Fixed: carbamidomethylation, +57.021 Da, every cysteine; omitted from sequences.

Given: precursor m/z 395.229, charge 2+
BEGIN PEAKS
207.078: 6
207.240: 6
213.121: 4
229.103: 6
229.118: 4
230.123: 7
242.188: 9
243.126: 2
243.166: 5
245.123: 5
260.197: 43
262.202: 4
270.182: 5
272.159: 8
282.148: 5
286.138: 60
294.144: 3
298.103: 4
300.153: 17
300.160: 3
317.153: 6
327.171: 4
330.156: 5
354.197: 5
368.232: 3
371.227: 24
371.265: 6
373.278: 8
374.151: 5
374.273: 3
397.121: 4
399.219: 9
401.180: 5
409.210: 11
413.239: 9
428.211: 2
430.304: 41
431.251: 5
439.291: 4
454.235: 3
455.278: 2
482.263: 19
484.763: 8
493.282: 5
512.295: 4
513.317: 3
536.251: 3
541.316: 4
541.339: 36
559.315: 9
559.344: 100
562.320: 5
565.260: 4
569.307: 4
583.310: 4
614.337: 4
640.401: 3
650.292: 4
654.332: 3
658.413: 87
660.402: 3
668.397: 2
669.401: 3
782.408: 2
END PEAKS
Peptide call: MVEGILK, probability 99%
Mods: none
Formula: C35H64N8O10S
Explained intensity: 61%
Protein: NAD(P) transhydrogenase subunit beta (CCNA_03412, A0A0H3CEU9)
Protein's organism: Caulobacter vibrioides
Order taken from the database: L6-K7
Marked peaks:
BEGIN PEAKS
207.078: 6 "?"
207.240: 6 "?"
213.121: 4 "?"
229.103: 6 "?"
229.118: 4 "int. VE"
230.123: 7 "?"
242.188: 9 "y2-H2O"
243.126: 2 "?"
243.166: 5 "?"
245.123: 5 "?"
260.197: 43 "y2"
262.202: 4 "?"
270.182: 5 "?"
272.159: 8 "?"
282.148: 5 "?"
286.138: 60 "int. VEG"
294.144: 3 "?"
298.103: 4 "?"
300.153: 17 "int. EGI"
300.160: 3 "?"
317.153: 6 "?"
327.171: 4 "?"
330.156: 5 "?"
354.197: 5 "?"
368.232: 3 "?"
371.227: 24 "?"
371.265: 6 "?"
373.278: 8 "y3"
374.151: 5 "?"
374.273: 3 "?"
397.121: 4 "?"
399.219: 9 "?"
401.180: 5 "?"
409.210: 11 "?"
413.239: 9 "int. EGIL"
428.211: 2 "?"
430.304: 41 "y4"
431.251: 5 "?"
439.291: 4 "?"
454.235: 3 "?"
455.278: 2 "?"
482.263: 19 "?"
484.763: 8 "?"
493.282: 5 "?"
512.295: 4 "?"
513.317: 3 "?"
536.251: 3 "?"
541.316: 4 "?"
541.339: 36 "y5-H2O"
559.315: 9 "?"
559.344: 100 "y5"
562.320: 5 "?"
565.260: 4 "?"
569.307: 4 "?"
583.310: 4 "?"
614.337: 4 "?"
640.401: 3 "y6-H2O"
650.292: 4 "?"
654.332: 3 "?"
658.413: 87 "y6"
660.402: 3 "?"
668.397: 2 "?"
669.401: 3 "?"
782.408: 2 "?"
END PEAKS

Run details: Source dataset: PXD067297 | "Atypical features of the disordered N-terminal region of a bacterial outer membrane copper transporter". Biological source: Caulobacter vibrioides NA1000. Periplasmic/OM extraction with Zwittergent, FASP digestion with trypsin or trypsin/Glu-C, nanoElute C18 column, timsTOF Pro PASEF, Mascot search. enzyme=trypsin. Instrument | timsTOF Pro.